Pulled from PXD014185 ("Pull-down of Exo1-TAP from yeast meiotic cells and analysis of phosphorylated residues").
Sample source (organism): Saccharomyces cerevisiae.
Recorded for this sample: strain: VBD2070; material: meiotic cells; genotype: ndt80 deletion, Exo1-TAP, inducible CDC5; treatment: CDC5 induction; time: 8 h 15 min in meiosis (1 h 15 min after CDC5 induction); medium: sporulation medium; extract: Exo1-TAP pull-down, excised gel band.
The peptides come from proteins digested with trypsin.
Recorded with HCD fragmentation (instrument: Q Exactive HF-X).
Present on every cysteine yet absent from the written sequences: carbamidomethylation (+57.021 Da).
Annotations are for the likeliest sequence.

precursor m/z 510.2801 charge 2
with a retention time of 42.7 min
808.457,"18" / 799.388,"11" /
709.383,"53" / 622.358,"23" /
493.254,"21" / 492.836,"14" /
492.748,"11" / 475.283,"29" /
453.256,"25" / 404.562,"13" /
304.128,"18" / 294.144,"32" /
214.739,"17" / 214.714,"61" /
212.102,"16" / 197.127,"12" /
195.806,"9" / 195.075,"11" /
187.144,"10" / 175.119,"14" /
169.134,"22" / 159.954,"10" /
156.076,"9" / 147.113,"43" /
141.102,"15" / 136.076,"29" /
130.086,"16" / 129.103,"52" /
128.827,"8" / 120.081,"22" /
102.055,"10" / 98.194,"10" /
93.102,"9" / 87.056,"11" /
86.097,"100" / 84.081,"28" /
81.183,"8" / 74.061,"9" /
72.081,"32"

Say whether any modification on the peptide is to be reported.
Negative.

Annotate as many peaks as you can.
imm V: 72.081
imm T: 74.061
imm K-NH3: 84.081
imm L/I: 86.097
a1: 87.056
imm F: 120.081
y1-H2O: 129.103
y1-NH3: 130.086
y1: 147.113
int PV-CO: 169.134
b2-NH3: 195.075
int PV: 197.127
b2: 212.102
b3-NH3: 294.144
y8++: 453.256
y4: 475.283
y5: 622.358
y6: 709.383
y7: 808.457

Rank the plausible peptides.
NPVSFNTLK
Assignment confidence: very high